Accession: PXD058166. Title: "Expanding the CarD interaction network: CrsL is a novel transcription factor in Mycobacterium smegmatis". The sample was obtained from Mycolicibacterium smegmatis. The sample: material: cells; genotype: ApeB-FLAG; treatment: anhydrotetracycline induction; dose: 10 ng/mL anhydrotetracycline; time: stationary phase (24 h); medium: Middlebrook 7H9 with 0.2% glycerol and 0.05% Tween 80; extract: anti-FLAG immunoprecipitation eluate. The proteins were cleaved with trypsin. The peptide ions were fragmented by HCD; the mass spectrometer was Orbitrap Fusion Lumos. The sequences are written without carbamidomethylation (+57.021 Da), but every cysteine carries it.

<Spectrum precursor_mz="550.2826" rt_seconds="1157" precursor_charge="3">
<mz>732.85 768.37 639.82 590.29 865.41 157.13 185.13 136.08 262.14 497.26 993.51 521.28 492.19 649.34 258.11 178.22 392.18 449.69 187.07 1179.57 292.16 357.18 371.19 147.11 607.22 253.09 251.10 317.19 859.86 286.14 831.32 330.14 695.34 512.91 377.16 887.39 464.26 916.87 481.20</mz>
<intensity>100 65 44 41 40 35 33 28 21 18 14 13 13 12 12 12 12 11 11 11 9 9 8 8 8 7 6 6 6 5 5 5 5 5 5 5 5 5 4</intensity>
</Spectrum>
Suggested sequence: IAGEVGEKSEQGFAAR (near certain)
Modifications: none | Precursor error: +2.6 ppm | Bond coverage: 10 of 15 | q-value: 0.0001 | Order not fixed by the main ion series: G3-E4, G6-E7, S9-E10, A14-R16
Peak annotations: 157.13 a2; 185.13 b2; 187.07 internal GE; 258.11 internal EQ; 286.14 internal GEV; 317.19 y3; 357.18 internal AGEV; 371.19 b4; 464.26 y4; 497.26 y9^2; 521.28 y5; 590.29 y11^2; 639.82 y12^2; 649.34 y6; 695.34 y13-H2O^2; 732.85 y14^2; 768.37 y15^2; 865.41 y8; 993.51 y9; 1179.57 y11